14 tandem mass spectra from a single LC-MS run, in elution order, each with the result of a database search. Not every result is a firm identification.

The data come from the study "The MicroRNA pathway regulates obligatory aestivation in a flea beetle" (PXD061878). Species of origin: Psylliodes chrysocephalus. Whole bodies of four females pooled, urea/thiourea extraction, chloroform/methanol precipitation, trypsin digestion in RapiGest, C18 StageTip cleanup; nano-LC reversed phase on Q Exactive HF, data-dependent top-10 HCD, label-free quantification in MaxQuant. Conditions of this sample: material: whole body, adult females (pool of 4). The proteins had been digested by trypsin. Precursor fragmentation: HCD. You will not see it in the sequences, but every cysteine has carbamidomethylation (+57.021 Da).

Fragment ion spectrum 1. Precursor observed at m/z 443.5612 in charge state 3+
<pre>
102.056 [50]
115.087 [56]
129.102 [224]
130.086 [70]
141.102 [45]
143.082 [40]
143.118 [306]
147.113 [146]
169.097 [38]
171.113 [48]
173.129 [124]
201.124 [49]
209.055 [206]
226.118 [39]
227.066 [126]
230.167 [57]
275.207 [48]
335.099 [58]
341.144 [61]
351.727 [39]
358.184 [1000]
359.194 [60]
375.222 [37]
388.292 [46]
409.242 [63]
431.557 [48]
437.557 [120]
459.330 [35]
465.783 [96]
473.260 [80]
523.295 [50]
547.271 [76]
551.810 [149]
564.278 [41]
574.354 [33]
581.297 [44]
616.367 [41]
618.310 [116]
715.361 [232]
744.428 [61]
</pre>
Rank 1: EN(-nh3)GDIDKDALKK, 75% / anything else, 25%
Measured neutral mass: 1327.662 Da
Marked peaks: 147.113 [y1] | 275.207 [y2] | 388.292 [y3] | 459.330 [y4] | 230.167 [y4(2+)] | 574.354 [y5] | 351.727 [y6(2+)] | 409.242 [y7(2+)] | 465.783 [y8(2+)] | 523.295 [y9(2+)] | 551.810 [y10(2+)] | 227.066 [b2] | 129.102 [y1-H2O] | 130.086 [y1-NH3] | 209.055 [b2-H2O] | 102.056 [a1] | 437.557 [precursor-H2O(3+)]

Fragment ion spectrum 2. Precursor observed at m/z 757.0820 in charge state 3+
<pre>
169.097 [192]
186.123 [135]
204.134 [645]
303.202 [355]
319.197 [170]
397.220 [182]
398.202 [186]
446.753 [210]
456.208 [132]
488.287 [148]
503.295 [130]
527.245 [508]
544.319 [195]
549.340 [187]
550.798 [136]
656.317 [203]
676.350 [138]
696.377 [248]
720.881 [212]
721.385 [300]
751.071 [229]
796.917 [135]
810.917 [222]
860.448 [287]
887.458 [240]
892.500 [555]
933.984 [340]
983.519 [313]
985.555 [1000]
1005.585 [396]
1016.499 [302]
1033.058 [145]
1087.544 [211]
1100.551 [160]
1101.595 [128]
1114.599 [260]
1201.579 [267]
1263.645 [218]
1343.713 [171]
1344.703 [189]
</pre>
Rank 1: LNRPNTPVIYSNNHVFVVGK via the M+1 peak, 99%
Source protein: transketolase (PSYICH_LOCUS4261, A0A9P0CRY4); Position in protein: 477-496; Organism: Psylliodes chrysocephalus; Measured neutral mass: 2268.224 Da (M+1 peak)
Marked peaks: 204.134 [y2] | 303.202 [y3] | 549.340 [y5] | 550.798 [y10(2+)] | 1263.645 [y11] | 696.377 [b6] | 397.220 [b7(2+)] | 892.500 [b8] | 446.753 [b8(2+)] | 1005.585 [b9] | 503.295 [b9(2+)] | 810.917 [b14(2+)] | 860.448 [b15(2+)] | 933.984 [b16(2+)] | 983.519 [b17(2+)] | 1033.058 [b18(2+)] | 186.123 [y2-H2O] | 751.071 [precursor-NH3(3+)]

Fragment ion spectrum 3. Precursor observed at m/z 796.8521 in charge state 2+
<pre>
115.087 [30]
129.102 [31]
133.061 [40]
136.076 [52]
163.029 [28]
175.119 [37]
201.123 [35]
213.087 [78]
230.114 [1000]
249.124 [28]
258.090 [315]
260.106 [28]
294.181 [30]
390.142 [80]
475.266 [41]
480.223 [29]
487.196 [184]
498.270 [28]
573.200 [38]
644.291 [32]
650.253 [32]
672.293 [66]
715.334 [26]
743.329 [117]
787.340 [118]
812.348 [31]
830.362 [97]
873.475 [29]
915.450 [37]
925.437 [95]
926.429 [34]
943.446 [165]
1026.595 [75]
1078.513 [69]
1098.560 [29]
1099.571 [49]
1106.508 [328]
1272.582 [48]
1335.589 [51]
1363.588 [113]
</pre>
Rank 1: VCAGFHASLYPCPN, 99%
Source protein: V-type proton ATPase subunit a (PSYICH_LOCUS10200, A0A9P0GHN4); Position in protein: 238-251; Organism: Psylliodes chrysocephalus; Measured neutral mass: 1591.690 Da
Marked peaks: 133.061 [y1] | 230.114 [y2] | 390.142 [y3] | 487.196 [y4] | 650.253 [y5] | 260.106 [b2] | 672.293 [b6] | 743.329 [b7] | 830.362 [b8] | 943.446 [b9] | 1106.508 [b10] | 1363.588 [b12] | 213.087 [y2-NH3] | 812.348 [b8-H2O] | 925.437 [b9-H2O] | 715.334 [a7] | 915.450 [a9] | 1078.513 [a10] | 1335.589 [a12] | 201.123 [SL internal] | 258.090 [PC internal] | 136.076 [imm Y]

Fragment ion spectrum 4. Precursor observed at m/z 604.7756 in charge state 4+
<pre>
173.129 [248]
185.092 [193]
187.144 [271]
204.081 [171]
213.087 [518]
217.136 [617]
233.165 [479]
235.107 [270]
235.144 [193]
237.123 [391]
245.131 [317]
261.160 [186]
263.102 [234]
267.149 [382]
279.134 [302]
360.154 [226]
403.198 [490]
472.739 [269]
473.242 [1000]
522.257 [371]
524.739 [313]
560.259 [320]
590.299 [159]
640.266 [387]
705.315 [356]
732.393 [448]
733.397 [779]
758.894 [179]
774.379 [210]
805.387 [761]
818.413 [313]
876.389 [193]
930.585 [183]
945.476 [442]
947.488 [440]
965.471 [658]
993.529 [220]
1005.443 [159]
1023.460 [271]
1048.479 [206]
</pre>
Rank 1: FFELHDSFICAGGEPGKDTCK via the M+1 peak, 90%
Source protein: Phenoloxidase-activating factor 2 (PSYICH_LOCUS8850, A0A9P0GAW6); Position in protein: 327-347; Organism: Psylliodes chrysocephalus; Measured neutral mass: 2415.073 Da (M+1 peak)
Marked peaks: 805.387 [y7] | 403.198 [y7(2+)] | 1048.479 [y10] | 524.739 [y10(2+)] | 560.259 [y11(2+)] | 876.389 [b7] | 1023.460 [b8] | 1005.443 [b8-H2O] | 267.149 [a2]

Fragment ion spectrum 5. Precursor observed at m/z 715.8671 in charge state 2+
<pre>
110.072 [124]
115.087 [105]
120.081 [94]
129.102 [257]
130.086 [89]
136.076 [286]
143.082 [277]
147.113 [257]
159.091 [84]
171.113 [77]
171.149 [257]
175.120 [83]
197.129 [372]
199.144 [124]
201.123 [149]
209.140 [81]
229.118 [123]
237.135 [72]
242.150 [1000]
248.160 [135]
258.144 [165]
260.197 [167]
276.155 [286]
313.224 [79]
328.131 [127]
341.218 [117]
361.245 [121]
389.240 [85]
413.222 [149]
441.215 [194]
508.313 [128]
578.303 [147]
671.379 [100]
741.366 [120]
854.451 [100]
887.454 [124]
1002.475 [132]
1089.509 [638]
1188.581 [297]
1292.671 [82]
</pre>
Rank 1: AAVVSDSEYFLTK via the M+1 peak, 99%
Source protein: Signal transducer and activator of transcription (PSYICH_LOCUS9537, A0A9P0CTA4); Position in protein: 73-85; Organism: Psylliodes chrysocephalus; Measured neutral mass: 1429.720 Da (M+1 peak)
Marked peaks: 147.113 [y1] | 248.160 [y2] | 361.245 [y3] | 508.313 [y4] | 671.379 [y5] | 887.454 [y7] | 1002.475 [y8] | 1089.509 [y9] | 1188.581 [y10] | 143.082 [b2] | 242.150 [b3] | 341.218 [b4] | 129.102 [y1-H2O] | 130.086 [y1-NH3] | 115.087 [a2] | 313.224 [a4] | 171.113 [AV internal] | 171.149 [VV-CO internal] | 199.144 [VV internal] | 120.081 [imm F] | 136.076 [imm Y]

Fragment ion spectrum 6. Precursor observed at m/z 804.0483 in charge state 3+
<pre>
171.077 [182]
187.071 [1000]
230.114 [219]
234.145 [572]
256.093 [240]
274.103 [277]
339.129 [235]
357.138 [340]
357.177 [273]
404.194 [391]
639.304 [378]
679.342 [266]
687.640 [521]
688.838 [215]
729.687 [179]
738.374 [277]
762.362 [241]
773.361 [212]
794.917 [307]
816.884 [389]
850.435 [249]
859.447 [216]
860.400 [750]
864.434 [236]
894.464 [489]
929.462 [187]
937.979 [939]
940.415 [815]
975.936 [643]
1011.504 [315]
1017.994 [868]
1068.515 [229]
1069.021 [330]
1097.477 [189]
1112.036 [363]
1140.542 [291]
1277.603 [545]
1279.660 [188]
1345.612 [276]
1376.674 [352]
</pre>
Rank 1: GESTCSAQLVVHEFTTEEAVSK via the M+1 peak, 99%
Source protein: Obscurin (PSYICH_LOCUS8494, A0A9P0GFX6); Position in protein: 1031-1052; Organism: Psylliodes chrysocephalus; Measured neutral mass: 2409.123 Da (M+1 peak)
Marked peaks: 234.145 [y2] | 864.434 [y8] | 1011.504 [y9] | 1140.542 [y10] | 1277.603 [y11] | 639.304 [y11(2+)] | 1376.674 [y12] | 688.838 [y12(2+)] | 738.374 [y13(2+)] | 794.917 [y14(2+)] | 894.464 [y16(2+)] | 937.979 [y17(2+)] | 1017.994 [y18(2+)] | 1068.515 [y19(2+)] | 1112.036 [y20(2+)] | 187.071 [b2] | 274.103 [b3] | 773.361 [b14(2+)] | 850.435 [y15-NH3(2+)] | 929.462 [y17-NH3(2+)] | 256.093 [b3-H2O] | 357.138 [b4-H2O] | 1069.021 [y19(2+) M+1]

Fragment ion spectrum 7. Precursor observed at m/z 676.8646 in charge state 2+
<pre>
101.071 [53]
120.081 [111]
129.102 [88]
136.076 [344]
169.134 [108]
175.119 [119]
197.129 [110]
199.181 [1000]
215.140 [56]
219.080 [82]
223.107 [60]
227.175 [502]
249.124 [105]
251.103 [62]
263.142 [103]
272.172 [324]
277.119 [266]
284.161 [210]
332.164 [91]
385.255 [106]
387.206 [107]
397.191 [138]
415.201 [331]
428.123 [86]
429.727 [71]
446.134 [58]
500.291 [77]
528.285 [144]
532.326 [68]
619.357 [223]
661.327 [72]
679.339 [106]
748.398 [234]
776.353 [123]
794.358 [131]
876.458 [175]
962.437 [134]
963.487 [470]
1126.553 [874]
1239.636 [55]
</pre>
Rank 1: IIYSQESFLPR, 99%
Source protein: Apolipophorin (PSYICH_LOCUS3168, A0A9P0CET2); Position in protein: 632-642; Organism: Psylliodes chrysocephalus; Measured neutral mass: 1351.715 Da
Marked peaks: 175.119 [y1] | 272.172 [y2] | 385.255 [y3] | 532.326 [y4] | 619.357 [y5] | 748.398 [y6] | 876.458 [y7] | 963.487 [y8] | 1126.553 [y9] | 1239.636 [y10] | 227.175 [b2] | 429.727 [y7-H2O(2+)] | 199.181 [a2] | 223.107 [YS-CO internal] | 251.103 [YS internal] | 101.071 [imm Q] | 120.081 [imm F] | 136.076 [imm Y]

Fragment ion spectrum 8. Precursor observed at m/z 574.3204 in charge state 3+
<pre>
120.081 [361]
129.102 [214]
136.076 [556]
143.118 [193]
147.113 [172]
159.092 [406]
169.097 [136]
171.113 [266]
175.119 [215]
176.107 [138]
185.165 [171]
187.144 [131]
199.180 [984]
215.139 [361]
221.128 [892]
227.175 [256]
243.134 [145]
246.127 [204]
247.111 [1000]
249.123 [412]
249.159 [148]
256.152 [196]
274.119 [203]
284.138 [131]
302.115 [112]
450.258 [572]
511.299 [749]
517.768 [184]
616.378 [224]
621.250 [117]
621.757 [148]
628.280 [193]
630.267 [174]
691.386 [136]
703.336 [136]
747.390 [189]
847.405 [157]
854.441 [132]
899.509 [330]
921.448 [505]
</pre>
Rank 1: AVVPATGPAPAYLPAPAR via the M+2 peak, 30% / anything else, 70%
Measured neutral mass: 1719.939 Da (M+2 peak)
Marked peaks: 175.119 [y1] | 511.299 [y5] | 256.152 [y5(2+)] | 171.113 [b2] | 143.118 [a2] | 136.076 [imm Y]

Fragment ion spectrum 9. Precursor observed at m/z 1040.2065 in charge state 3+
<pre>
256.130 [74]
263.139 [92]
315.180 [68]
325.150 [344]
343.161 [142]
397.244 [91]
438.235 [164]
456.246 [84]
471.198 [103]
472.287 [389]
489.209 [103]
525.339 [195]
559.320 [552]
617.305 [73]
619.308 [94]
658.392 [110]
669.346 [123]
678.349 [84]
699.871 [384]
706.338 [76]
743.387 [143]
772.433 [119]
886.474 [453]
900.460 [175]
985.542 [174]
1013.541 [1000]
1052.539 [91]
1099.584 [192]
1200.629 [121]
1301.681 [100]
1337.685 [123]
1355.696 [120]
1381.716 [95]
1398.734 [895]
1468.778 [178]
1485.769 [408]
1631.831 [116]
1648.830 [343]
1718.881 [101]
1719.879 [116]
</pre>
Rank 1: GGSTWKPSVIPTGSIYSPTTNVNNVSPVTR via the M+2 peak, 99%
Source protein: PDZ and LIM domain protein Zasp (PSYICH_LOCUS8488, A0A9P0CZ39); Position in protein: 52-81; Organism: Psylliodes chrysocephalus; Measured neutral mass: 3117.598 Da (M+2 peak)
Marked peaks: 472.287 [y4] | 559.320 [y5] | 658.392 [y6] | 772.433 [y7] | 886.474 [y8] | 985.542 [y9] | 1099.584 [y10] | 1200.629 [y11] | 1301.681 [y12] | 1398.734 [y13] | 699.871 [y13(2+)] | 1485.769 [y14] | 743.387 [y14(2+)] | 1648.830 [y15] | 1052.539 [y20(2+)] | 489.209 [b5] | 617.305 [b6] | 900.460 [b9] | 1013.541 [b10] | 1355.696 [b14] | 678.349 [b14(2+)] | 1468.778 [b15] | 1631.831 [b16] | 1718.881 [b17] | 1381.716 [y13-NH3] | 471.198 [b5-H2O] | 1337.685 [b14-H2O] | 669.346 [b14-H2O(2+)] | 256.130 [PTG internal] | 315.180 [WK internal] | 343.161 [PTGS internal] | 397.244 [PSVI internal] | 456.246 [PTGSI internal] | 619.308 [PTGSIY internal] | 1719.879 [b17 M+1]

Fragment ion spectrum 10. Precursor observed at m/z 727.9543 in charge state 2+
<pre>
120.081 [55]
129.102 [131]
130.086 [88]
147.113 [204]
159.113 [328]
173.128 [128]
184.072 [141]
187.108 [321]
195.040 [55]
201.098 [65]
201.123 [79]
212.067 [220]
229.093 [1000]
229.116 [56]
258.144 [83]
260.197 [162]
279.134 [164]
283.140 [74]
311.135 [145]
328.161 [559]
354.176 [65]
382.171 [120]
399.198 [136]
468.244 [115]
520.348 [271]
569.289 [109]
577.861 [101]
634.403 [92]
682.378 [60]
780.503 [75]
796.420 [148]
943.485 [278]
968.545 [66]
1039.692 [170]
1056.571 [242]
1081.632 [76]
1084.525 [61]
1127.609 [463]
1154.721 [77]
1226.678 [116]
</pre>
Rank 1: SVIDPTKLNIIIK via the M+1 peak, 99%
Measured neutral mass: 1453.894 Da (M+1 peak)
Marked peaks: 147.113 [y1] | 260.197 [y2] | 1039.692 [y9] | 520.348 [y9(2+)] | 1154.721 [y10] | 577.861 [y10(2+)] | 634.403 [y11(2+)] | 187.108 [b2] | 968.545 [b9] | 1081.632 [b10] | 129.102 [y1-H2O] | 130.086 [y1-NH3] | 159.113 [a2]

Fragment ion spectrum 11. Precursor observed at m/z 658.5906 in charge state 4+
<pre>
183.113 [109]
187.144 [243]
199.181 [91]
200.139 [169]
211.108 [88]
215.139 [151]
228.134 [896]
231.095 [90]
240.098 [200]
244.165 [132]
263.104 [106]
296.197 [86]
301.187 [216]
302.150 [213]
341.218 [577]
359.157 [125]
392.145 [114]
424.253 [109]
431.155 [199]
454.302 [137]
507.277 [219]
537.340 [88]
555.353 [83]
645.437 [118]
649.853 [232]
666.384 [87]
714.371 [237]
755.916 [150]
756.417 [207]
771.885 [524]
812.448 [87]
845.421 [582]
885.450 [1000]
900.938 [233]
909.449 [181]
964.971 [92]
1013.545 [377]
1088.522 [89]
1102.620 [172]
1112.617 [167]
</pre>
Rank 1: LNILTEQQFDEWVKPENMLGPK via the M+2 peak, 99%
Source protein: fumarate hydratase (PSYICH_LOCUS5614, A0A9P0GC51); Position in protein: 481-502; Organism: Psylliodes chrysocephalus; Measured neutral mass: 2630.333 Da (M+2 peak)
Marked peaks: 244.165 [y2] | 301.187 [y3] | 885.450 [y8] | 1013.545 [y9] | 507.277 [y9(2+)] | 1112.617 [y10] | 649.853 [y11(2+)] | 714.371 [y12(2+)] | 771.885 [y13(2+)] | 845.421 [y14(2+)] | 909.449 [y15(2+)] | 1088.522 [y18(2+)] | 228.134 [b2] | 341.218 [b3] | 454.302 [b4] | 555.353 [b5] | 812.448 [b7] | 900.938 [y15-NH3(2+)] | 964.971 [y16-NH3(2+)] | 211.108 [b2-NH3] | 537.340 [b5-H2O] | 666.384 [b6-H2O] | 200.139 [a2] | 187.144 [LT-CO internal] | 215.139 [LT internal] | 263.104 [FD internal] | 359.157 [TEQ internal] | 392.145 [FDE internal] | 431.155 [DEW internal]

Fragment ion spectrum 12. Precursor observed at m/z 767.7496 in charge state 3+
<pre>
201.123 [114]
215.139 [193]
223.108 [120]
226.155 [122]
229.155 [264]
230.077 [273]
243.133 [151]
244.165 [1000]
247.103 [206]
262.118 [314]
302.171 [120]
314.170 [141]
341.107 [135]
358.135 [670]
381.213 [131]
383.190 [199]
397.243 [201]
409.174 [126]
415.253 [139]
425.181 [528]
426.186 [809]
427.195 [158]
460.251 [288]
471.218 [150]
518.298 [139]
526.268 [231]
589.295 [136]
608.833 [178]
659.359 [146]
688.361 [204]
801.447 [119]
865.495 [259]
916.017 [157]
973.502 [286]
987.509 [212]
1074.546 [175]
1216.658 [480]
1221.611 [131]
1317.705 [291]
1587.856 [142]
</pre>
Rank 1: NN(deam)QISLTLVTPFEGLSVKDPK, 50% / N(deam)NQISLTLVTPFEGLSVKDPK, 40%
The doubt is over which residue is modified.
Source protein: Apolipophorin (PSYICH_LOCUS3168, A0A9P0CET2); Position in protein: 3216-3236; Organism: Psylliodes chrysocephalus; Measured neutral mass: 2300.227 Da
Marked peaks for the first candidate: 244.165 [y2] | 1216.658 [y11] | 608.833 [y11(2+)] | 1317.705 [y12] | 659.359 [y12(2+)] | 916.017 [y17(2+)] | 230.077 [b2] | 358.135 [b3] | 471.218 [b4] | 226.155 [y2-H2O] | 341.107 [b3-NH3] | 302.171 [SLT internal] | 415.253 [ISLT internal]

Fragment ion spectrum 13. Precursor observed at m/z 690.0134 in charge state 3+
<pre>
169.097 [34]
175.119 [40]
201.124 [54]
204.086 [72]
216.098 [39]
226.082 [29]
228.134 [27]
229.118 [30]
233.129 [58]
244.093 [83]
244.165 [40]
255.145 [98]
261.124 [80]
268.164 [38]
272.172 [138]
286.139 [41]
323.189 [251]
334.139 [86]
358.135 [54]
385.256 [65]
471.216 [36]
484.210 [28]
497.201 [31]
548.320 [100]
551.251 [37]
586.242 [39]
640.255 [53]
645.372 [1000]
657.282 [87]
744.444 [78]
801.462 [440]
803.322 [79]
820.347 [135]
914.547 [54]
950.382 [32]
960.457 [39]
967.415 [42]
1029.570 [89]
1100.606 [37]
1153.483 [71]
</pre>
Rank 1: NENLDAYFADIGVPYIPR via the M+1 peak, 99%
Source protein: Lipocalin/cytosolic fatty-acid binding domain-containing protein (PSYICH_LOCUS2060, A0A9P0CI40); Position in protein: 13-30; Organism: Psylliodes chrysocephalus; Measured neutral mass: 2067.018 Da (M+1 peak)
Marked peaks: 175.119 [y1] | 272.172 [y2] | 385.256 [y3] | 548.320 [y4] | 645.372 [y5] | 323.189 [y5(2+)] | 744.444 [y6] | 801.462 [y7] | 914.547 [y8] | 1029.570 [y9] | 1100.606 [y10] | 244.093 [b2] | 358.135 [b3] | 471.216 [b4] | 586.242 [b5] | 657.282 [b6] | 820.347 [b7] | 967.415 [b8] | 1153.483 [b10] | 255.145 [y2-NH3] | 226.082 [b2-H2O] | 640.255 [b6-NH3] | 803.322 [b7-NH3] | 950.382 [b8-NH3] | 216.098 [a2] | 201.124 [LD-CO internal] | 228.134 [NL internal] | 229.118 [LD internal] | 233.129 [PY-CO internal] | 261.124 [PY internal] | 286.139 [DIG internal] | 334.139 [FAD internal] | 497.201 [DAYF internal]

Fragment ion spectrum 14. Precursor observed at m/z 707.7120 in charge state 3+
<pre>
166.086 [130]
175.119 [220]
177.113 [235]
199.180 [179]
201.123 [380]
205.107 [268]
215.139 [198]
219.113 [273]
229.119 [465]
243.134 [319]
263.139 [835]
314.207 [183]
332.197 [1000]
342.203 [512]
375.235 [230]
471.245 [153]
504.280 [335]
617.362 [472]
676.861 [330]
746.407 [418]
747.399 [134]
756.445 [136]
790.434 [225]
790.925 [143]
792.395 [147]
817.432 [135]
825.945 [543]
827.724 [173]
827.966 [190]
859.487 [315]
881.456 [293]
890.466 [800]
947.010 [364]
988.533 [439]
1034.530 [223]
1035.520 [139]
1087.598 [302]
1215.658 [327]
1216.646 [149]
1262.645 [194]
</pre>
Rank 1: S(fo)ILEANLHQVEIELESIR, 55% / (fo)-SILEANLHQVEIELESIR, 30%
The doubt is over which residue is modified.
Source protein: Paramyosin (PSYICH_LOCUS13448, A0A9P0GES1); Position in protein: 255-272; Organism: Psylliodes chrysocephalus; Measured neutral mass: 2120.114 Da
Marked peaks for the first candidate: 175.119 [y1] | 375.235 [y3] | 504.280 [y4] | 617.362 [y5] | 746.407 [y6] | 859.487 [y7] | 988.533 [y8] | 1087.598 [y9] | 1215.658 [y10] | 676.861 [y11(2+)] | 790.434 [y13(2+)] | 825.945 [y14(2+)] | 890.466 [y15(2+)] | 947.010 [y16(2+)] | 229.119 [b2] | 342.203 [b3] | 471.245 [b4] | 1034.530 [b9] | 1262.645 [b11] | 817.432 [y14-NH3(2+)] | 881.456 [y15-H2O(2+)] | 201.123 [a2] | 314.207 [a3] | 215.139 [LE-CO internal] | 243.134 [LE internal]